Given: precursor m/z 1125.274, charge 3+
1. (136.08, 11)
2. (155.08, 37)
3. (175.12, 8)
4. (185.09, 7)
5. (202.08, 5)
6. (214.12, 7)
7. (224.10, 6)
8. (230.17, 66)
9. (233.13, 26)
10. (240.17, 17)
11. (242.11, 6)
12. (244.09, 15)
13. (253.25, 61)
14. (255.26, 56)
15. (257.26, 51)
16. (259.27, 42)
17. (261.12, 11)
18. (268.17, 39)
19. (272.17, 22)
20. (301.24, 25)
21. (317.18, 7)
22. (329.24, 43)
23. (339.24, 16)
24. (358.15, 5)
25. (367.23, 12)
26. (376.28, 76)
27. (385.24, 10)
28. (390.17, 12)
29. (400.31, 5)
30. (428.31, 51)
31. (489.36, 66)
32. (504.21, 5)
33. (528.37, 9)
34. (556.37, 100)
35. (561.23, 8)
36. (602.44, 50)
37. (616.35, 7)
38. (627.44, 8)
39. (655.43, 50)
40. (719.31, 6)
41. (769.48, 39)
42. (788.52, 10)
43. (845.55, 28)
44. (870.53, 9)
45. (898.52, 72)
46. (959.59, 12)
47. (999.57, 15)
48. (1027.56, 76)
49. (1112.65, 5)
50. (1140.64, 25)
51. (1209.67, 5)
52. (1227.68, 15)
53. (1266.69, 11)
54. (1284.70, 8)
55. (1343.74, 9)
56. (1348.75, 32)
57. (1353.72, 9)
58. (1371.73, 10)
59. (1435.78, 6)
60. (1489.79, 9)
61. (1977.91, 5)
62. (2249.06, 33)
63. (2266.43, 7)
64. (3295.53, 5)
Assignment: (tmt)-VVQVNEELSGSPGLVNSSPYENGWIIK(tmt)
Confidence: firm, 99%
Modifications: a TMT 6/10/11-plex tag on the N-terminus and a TMT 6/10/11-plex tag on K27; Chemical formula: C146[13C]8H243N35[15N]2O47; Theoretical neutral mass: 3372.7971 Da; Share of listed intensity explained: 76%; Bond coverage: 19 of 26; Protein match: Glycine cleavage system H protein (KIW84_073349, A0A9D4ZVG3); Organism: Pisum sativum; Measured neutral mass: 3372.800 Da; Residues whose order the peaks leave open: P12-S17, P19-E21
Ion assignments: 376.28 -> y1, 489.36 -> y2, 602.44 -> y3, 788.52 -> y4, 845.55 -> y5, 959.59 -> y6, 1348.75 -> y9, 1435.78 -> y10, 329.24 -> b1, 428.31 -> b2, 556.37 -> b3, 655.43 -> b4, 769.48 -> b5, 898.52 -> b6, 1027.56 -> b7, 1140.64 -> b8, 1227.68 -> b9, 1284.70 -> b10, 1371.73 -> b11, 1209.67 -> b9-H2O, 1266.69 -> b10-H2O, 1353.72 -> b11-H2O, 301.24 -> a1, 400.31 -> a2, 528.37 -> a3, 627.44 -> a4, 870.53 -> a6, 999.57 -> a7, 1112.65 -> a8, 1343.74 -> a11, 155.08 -> int. PG, 185.09 -> int. SP, 202.08 -> int. NS, 214.12 -> int. VN, 224.10 -> int. GSP-H2O, 233.13 -> int. PY-CO, 242.11 -> int. GSP, 244.09 -> int. NE, 261.12 -> int. PY, 268.17 -> int. PGL, 358.15 -> int. NGW, 367.23 -> int. PGLV, 390.17 -> int. PYE, 504.21 -> int. PYEN, 561.23 -> int. PYENG, 136.08 -> Imm-Y, 230.17 -> tag ion

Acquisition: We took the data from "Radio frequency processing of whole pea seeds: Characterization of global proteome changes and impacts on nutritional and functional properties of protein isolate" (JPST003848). In terms of species, the sample is from Lathyrus oleraceus subsp. oleraceus. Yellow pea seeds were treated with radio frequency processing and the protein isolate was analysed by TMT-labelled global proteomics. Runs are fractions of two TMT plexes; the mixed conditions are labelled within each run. Cleavage enzyme: trypsin. The experiment used Q Exactive as its mass spectrometer.